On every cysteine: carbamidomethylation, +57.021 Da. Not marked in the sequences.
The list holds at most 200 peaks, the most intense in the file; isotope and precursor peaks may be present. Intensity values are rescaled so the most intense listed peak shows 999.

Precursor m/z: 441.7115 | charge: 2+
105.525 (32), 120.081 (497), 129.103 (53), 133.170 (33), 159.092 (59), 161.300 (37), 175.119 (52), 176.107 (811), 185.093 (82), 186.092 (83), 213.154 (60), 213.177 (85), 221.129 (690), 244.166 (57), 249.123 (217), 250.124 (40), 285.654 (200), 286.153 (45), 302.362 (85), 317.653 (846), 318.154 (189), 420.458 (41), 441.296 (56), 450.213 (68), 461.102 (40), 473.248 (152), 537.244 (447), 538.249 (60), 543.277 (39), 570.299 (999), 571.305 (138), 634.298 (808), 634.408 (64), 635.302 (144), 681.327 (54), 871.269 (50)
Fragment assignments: y1 +R 175.119 | y3 +M[Oxidation]Q 450.213 | y4 +S 537.244 | y5 +P 634.298 | y5²⁺ 317.653 | b2 +FT 249.123 | y4-CH4SO 473.248 | y5-CH4SO 570.299 | y5-CH4SO²⁺ 285.654 | a2 221.129 | internal PS 185.093 | Imm-F 120.081 | b2+i 250.124 | y5-CH4SO²⁺+i 286.153 | y5²⁺+i 318.154 | y4+i 538.249 | y5-CH4SO+i 571.305 | y5+i 635.302
ID: FTPSM[Oxidation]QR, 0.98
Mods: oxidation on M5; Formula: C37H59N11O12S; Precursor mass error: +2.2 ppm; Cleavages seen: 4 of 6; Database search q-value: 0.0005

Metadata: organism=Saccharomyces cerevisiae. Mitochondria (1 mg) isolated by differential centrifugation, solubilised in 1% digitonin, separated by blue native gradient PAGE, cryo-sliced (300 µm); slices digested and analysed by LC-MS/MS on an Orbitrap Exploris 480. Sample conditions: material: isolated mitochondria; extract: digitonin-solubilised protein complexes, blue native gel slice; fraction: gel slice 113. The protease used was trypsin. The measurements were made on Orbitrap Exploris 480.